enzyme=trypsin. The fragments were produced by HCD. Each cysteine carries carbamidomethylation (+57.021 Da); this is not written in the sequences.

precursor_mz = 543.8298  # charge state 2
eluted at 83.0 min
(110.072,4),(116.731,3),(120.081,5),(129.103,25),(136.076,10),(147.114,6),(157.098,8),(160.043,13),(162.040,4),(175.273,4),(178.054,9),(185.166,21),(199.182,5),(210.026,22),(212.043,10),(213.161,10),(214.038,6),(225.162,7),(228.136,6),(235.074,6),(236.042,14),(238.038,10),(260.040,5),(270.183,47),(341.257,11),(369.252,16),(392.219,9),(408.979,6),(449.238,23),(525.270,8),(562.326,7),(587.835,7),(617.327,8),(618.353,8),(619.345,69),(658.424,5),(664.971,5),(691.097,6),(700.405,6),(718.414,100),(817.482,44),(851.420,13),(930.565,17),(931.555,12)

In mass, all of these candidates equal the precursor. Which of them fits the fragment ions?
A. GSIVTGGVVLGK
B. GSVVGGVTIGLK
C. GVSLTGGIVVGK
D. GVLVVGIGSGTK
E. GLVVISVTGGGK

Option D, GVLVVGIGSGTK. The number of matched b and y ions is 1 for A, 1 for B, 3 for C, 11 for D and 5 for E.

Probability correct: 0.99
Labelled peaks:
y8	718.41
y7	619.35
b3	270.18
y9	817.48
a2	129.10
y5	449.24
internal VL-CO	185.17
y10	930.57
b4	369.25
a4	341.26
internal VL	213.16
y4	392.22
b2	157.10
y6	562.33
y8-H2O	700.41
internal GIG	228.14
y1	147.11